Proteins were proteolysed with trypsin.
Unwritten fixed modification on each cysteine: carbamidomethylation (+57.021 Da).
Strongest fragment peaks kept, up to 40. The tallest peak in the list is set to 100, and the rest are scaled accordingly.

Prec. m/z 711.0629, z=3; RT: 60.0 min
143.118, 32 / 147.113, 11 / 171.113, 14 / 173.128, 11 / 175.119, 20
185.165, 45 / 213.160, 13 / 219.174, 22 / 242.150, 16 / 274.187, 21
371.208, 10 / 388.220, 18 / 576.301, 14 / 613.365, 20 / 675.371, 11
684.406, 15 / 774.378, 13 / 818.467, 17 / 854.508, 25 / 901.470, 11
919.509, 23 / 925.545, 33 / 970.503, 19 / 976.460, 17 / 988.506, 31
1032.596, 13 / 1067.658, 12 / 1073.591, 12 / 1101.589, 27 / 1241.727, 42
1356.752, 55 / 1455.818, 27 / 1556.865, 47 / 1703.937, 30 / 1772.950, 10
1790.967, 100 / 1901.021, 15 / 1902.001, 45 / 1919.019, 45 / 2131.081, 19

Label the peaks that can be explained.
143.118: internal GL-CO, 171.113: internal GL, 175.119: y1, 185.165: a2, 213.160: b2, 242.150: internal LQ, 274.187: y2, 388.220: internal SSK[+14.0157]A, 613.365: y5, 684.406: y6, 854.508: y8, 925.545: y9, 1067.658: y10, 1241.727: y12, 1356.752: y13, 1455.818: y14, 1556.865: y15, 1703.937: y16, 1772.950: y17-H2O, 1790.967: y17, 1901.021: y18-H2O, 1902.001: y18-NH3, 1919.019: y18

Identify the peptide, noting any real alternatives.
VLQSFTVDSSK[+14.0157]AGLAPLEVR [fairly high, 90%]